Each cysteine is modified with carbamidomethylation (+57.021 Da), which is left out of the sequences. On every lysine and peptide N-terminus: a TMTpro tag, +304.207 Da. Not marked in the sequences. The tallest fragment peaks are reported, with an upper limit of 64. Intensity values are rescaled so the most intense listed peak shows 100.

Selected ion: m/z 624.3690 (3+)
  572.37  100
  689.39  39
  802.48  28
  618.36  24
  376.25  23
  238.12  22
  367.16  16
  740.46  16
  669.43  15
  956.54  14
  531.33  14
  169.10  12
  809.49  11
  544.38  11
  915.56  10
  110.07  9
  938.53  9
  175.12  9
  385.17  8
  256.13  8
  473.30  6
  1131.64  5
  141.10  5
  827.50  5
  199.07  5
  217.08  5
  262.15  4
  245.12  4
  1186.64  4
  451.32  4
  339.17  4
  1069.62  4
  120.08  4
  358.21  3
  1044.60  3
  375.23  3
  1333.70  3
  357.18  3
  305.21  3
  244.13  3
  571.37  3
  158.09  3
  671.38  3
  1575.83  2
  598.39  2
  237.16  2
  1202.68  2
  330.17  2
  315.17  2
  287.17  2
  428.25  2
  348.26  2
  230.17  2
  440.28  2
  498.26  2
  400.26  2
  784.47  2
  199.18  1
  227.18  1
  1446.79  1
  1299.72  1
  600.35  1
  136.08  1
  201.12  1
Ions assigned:
mz,ion
175.12,y1 +R
262.15,y2 +S
375.23,y3 +L
531.33,y5 +GV
618.36,y6 +S
689.39,y7 +A
802.48,y8 +L
915.56,y9 +L
1044.60,y10 +E
1131.64,y11 +S
1202.68,y12 +A
1299.72,y13 +P
376.25,b1 +A
473.30,b2 +P
572.37,b3 +V
669.43,b4 +P
740.46,b5 +A
827.50,b6 +S
956.54,b7 +E
1069.62,b8 +L
158.09,y1-17
245.12,y2-17
358.21,y3-17
600.35,y6-18
671.38,y7-18
784.47,y8-18
809.49,b6-18
938.53,b7-18
348.26,a1
544.38,a3
141.10,int PA-28
169.10,int PA
199.07,int SE-18
199.18,int LL-28
201.12,int LS
217.08,int SE
227.18,int LL
238.12,int PAS-18
244.13,int SGV
256.13,int PAS
315.17,int ASGV
330.17,int SEL
385.17,int PASE
498.26,int PASEL
305.21,tag ion
Putative IDs: {"APVPASELLASGVLSR": "secure"}
Chemical formula: C77[13C]7H144N20[15N]2O25
Calculated mass: 1870.0849 Da
Matched intensity: 87%
Cleavages seen: 14 of 15
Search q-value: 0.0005
From protein: Plectin (PLEC, Q15149)
Residues: 3447-3462
Organism: Homo sapiens
Observed mass: 1870.085 Da
Stretches of unproven order: G12-V13

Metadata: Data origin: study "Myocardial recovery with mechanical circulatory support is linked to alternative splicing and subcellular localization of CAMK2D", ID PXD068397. The sample derives from Homo sapiens. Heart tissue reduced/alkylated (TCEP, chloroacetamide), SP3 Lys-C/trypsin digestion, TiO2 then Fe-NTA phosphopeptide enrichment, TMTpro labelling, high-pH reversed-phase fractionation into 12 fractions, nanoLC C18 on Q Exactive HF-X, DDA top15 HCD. The digestion used trypsin. MS used: Q Exactive HF-X. Peaks come from MaxQuant's processed lists, in which most multiply charged fragments are given as 1+.